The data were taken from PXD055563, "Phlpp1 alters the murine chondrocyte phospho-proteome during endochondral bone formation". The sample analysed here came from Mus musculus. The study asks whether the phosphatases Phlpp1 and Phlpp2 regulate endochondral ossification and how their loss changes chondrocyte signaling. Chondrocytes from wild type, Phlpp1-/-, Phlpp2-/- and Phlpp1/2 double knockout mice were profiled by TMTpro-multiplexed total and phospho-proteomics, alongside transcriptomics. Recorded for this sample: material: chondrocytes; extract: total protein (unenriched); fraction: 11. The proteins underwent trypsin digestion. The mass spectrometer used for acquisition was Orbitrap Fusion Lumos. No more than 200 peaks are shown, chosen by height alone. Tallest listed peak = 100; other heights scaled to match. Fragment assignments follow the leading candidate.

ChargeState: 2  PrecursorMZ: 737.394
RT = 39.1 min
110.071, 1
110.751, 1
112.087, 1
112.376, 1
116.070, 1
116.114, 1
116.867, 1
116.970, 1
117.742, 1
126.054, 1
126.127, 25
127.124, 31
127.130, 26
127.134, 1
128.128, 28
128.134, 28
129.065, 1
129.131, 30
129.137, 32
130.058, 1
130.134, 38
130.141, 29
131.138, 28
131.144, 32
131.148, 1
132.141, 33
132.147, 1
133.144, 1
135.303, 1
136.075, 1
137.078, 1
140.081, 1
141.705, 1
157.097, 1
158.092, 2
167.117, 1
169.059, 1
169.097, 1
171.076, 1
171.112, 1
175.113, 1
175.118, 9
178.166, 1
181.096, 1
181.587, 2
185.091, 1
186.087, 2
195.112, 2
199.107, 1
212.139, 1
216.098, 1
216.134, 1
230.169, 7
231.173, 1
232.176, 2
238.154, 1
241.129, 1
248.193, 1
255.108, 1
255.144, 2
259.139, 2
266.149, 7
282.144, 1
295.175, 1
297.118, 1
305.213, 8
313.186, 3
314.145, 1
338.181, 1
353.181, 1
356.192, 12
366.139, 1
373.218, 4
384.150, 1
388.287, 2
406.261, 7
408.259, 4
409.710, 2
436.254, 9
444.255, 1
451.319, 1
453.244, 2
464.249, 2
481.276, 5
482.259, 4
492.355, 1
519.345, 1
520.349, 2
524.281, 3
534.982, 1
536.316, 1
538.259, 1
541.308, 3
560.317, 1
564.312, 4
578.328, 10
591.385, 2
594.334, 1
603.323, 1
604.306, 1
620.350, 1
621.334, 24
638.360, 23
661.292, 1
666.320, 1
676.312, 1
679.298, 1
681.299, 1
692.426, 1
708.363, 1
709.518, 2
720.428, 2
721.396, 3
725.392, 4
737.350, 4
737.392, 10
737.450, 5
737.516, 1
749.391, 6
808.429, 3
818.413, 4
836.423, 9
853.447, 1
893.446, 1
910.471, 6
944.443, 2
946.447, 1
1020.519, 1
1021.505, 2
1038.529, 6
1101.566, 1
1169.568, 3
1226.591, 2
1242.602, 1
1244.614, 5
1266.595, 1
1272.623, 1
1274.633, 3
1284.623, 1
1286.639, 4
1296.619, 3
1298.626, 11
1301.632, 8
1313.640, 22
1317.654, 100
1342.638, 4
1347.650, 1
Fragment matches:
175.118,y1
373.218,y3
444.255,y4
541.308,y5
638.360,y6
725.392,y7
853.447,y8
910.471,y9
1038.529,y10
436.254,b1
564.312,b2
621.334,b3
749.391,b4
836.423,b5
1101.566,b8
158.092,y1-NH3
259.139,y2-NH3
356.192,y3-NH3
524.281,y5-NH3
620.350,y6-H2O
708.363,y7-NH3
893.446,y9-NH3
1020.519,y10-H2O
1021.505,y10-NH3
603.323,b3-H2O
604.306,b3-NH3
818.413,b5-H2O
408.259,a1
536.316,a2
721.396,a4
808.429,a5
737.392,precursor^2
266.149,int PPA
282.144,int SPP
314.145,int QGQ
353.181,int SPPA
464.249,int PPAPT
112.087,R-NH3 immonium
305.213,intact tag
126.127,reporter ion
127.124,reporter ion
127.130,reporter ion
127.134,reporter ion
128.128,reporter ion
128.134,reporter ion
129.131,reporter ion
129.137,reporter ion
130.134,reporter ion
130.141,reporter ion
131.138,reporter ion
131.144,reporter ion
131.148,reporter ion
132.141,reporter ion
132.147,reporter ion
133.144,reporter ion
Assignment: (tmtpro)-MQGQSPPAPTR
Assignment confidence: high
Competing matches: none in contention
Modifications: a TMTpro tag on the N-terminus; Calculated monoisotopic mass: 1472.7730 Da; Explained intensity: 66%; Protein: Cytoskeleton-associated protein 5 (Ckap5, A2AGT5); Protein positions: 812-822; Neutral mass: 1472.773 Da; Order not shown by the fragments: P9-T10